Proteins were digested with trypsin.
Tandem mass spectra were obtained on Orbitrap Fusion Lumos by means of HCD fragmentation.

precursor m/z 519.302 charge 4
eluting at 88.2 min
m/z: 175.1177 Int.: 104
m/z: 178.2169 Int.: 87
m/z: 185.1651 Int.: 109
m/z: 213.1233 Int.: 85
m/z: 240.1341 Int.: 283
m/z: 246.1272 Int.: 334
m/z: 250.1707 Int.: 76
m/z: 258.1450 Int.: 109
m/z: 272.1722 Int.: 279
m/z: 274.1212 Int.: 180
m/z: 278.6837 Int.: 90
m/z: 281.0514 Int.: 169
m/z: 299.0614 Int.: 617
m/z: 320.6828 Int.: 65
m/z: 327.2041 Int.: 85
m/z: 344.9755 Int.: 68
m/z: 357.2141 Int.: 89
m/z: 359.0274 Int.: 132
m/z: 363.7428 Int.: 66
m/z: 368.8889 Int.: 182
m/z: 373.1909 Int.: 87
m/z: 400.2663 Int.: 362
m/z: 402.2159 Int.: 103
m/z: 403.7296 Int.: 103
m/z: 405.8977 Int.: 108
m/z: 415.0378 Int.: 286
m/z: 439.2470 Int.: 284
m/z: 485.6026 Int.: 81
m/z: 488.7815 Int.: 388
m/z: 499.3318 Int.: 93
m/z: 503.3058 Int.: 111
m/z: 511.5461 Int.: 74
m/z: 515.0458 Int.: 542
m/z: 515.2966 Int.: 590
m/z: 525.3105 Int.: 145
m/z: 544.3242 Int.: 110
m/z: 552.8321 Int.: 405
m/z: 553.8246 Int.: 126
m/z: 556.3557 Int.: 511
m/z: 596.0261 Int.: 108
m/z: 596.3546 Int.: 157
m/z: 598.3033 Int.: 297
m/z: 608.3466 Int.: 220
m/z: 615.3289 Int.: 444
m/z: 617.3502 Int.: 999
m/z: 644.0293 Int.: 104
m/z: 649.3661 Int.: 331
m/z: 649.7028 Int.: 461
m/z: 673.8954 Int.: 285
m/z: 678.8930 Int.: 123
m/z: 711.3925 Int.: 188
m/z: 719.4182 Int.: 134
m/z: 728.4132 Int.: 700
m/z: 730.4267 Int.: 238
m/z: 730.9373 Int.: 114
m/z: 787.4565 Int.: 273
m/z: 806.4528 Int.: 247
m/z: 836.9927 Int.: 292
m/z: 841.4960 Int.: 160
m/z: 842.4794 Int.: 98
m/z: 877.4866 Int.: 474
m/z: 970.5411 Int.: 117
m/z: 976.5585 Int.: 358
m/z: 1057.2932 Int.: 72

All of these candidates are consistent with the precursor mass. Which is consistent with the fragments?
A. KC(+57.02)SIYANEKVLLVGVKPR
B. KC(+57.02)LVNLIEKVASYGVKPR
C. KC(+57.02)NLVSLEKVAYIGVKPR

Choice B, KC(+57.02)LVNLIEKVASYGVKPR. b and y ions matched in the spectrum: 9 for A, 29 for B and 11 for C.

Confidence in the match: 0.99
Fragment matches:
mz,ion
617.3502,y11++
728.4132,b6
515.2966,precursor-NH3++++ isotope
515.0458,precursor-NH3++++
556.3557,y5
877.4866,y8
649.7028,y17+++ isotope
615.3289,b5
552.8321,y10++
488.7815,y9++
400.2663,y3
976.5585,y9
246.1272,internal-C(+57.02)L-CO
649.3661,y17+++
598.3033,b5-NH3
836.9927,y15++
673.8954,y12++
439.2470,y8++
240.1341,internal-EK-H2O
272.1722,y2
787.4565,y14++
806.4528,y7
730.4267,y13++
608.3466,y11-H2O++
711.3925,b6-NH3
368.8889,y10+++
274.1212,internal-C(+57.02)L
841.4960,b7
525.3105,y14+++
719.4182,y6
970.5411,b8
544.3242,y10-NH3++
258.1450,internal-EK
596.0261,y16+++
175.1177,y1
403.7296,y7++
402.2159,b3
499.3318,y4
278.6837,y5++
357.2141,internal-EKV
373.1909,internal-C(+57.02)LV
327.2041,internal-LVN
250.1707,y4++